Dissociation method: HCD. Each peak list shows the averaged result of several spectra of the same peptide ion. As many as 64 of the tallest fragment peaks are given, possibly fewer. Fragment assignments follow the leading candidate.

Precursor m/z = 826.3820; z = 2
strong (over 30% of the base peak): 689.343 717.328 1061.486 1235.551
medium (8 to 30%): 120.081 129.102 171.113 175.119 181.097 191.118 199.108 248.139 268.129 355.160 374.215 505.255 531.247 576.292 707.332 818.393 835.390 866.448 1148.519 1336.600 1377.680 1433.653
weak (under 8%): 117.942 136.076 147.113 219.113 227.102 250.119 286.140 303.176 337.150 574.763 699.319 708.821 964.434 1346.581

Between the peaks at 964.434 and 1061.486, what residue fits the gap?
They sit 97.052 apart, and that matches proline (P) (residue mass 97.053).

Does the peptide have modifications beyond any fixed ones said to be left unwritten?
No modifications to list.

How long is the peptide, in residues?
It has 15 residues.

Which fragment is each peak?
120.081: imm. F
171.113: internal PT-CO
175.119: y1
181.097: internal PT-H2O
191.118: a2
199.108: internal PT
219.113: b2
227.102: internal PE
268.129: internal PTS-H2O
286.140: internal PTS
303.176: y2
337.150: internal PEQ-H2O
355.160: internal PEQ
374.215: y3
505.255: y4
531.247: y9^2+
574.763: y10^2+
576.292: y5
707.332: y6
708.821: y13-NH3^2+
717.328: y13^2+
835.390: y7
964.434: y8
1061.486: y9
1148.519: y10
1235.551: y11
1336.600: y12
1433.653: y13

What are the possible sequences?
FAPTSSPEQMAMAQR
Probability: 99%
Also possible: n/a